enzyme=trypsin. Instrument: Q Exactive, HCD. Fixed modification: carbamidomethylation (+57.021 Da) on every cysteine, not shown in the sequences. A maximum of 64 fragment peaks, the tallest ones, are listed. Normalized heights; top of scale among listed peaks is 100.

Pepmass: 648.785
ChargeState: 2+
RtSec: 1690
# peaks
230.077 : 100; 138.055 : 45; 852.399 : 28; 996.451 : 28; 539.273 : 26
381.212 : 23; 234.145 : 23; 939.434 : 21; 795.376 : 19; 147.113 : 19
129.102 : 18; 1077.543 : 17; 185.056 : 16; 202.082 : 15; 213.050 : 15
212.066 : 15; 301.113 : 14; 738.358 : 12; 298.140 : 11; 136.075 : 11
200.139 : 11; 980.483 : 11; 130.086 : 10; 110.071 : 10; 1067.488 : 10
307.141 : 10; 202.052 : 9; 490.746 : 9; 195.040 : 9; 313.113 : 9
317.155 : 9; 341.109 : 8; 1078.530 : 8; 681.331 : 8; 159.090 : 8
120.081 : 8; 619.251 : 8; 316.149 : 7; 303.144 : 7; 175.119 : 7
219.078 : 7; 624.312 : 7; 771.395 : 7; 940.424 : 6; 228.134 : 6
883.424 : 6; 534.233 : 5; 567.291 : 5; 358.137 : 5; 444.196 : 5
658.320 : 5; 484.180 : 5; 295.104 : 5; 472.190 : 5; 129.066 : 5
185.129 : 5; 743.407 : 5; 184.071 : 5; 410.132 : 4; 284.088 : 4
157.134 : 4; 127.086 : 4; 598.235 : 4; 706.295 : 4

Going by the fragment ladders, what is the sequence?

The precursor is at m/z 648.785, its charge is 2+, and its neutral mass is 1295.555 Da.

y-ion series, C-terminus onward, starting at 19.018 (water plus a proton):
y1 147.113: +128.095 = K
y2 234.145: +87.032 = S
y3 381.212: +147.067 = F
y4 567.291: +186.079 = W
y5 624.312: +57.021 = G
y6 681.331: +57.019 = G
y7 738.358: +57.027 = G
y8 795.376: +57.018 = G
y9 852.399: +57.023 = G
y10 939.434: +87.035 = S
y11 996.451: +57.017 = G
y12 1067.488: +71.037 = A
Between the last y ion and the whole peptide (MH+): 229.07 = a gap consistent with D + N

b series read N-terminus first; origin at a proton (1.007):
b2 230.077: +229.070 = a gap consistent with D + N
b3 301.113: +71.036 = A
b4 358.137: +57.024 = G

So far the sequence reads (229.070 Da)AGSGGGGGWFSK, with masses in place of the unread parts.

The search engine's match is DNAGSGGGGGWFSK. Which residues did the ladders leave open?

229.070 = DN (calculated 229.070)
Peptide mass: 1295.553 Da (calculated).

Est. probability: 0.99
Ions assigned:
Imm-F 120.081
internal AG 129.066
y1-H2O 129.102
y1-NH3 130.086
y1 147.113
Imm-W 159.090
a2 202.082
b2-H2O 212.066
b2-NH3 213.050
b2 230.077
y2 234.145
b3-NH3 284.088
b3 301.113
b4-NH3 341.109
b4 358.137
y3 381.212
b6-H2O 484.180
y4 567.291
y5 624.312
y6 681.331
y7 738.358
y8 795.376
y9 852.399
y10 939.434
y11 996.451
y12 1067.488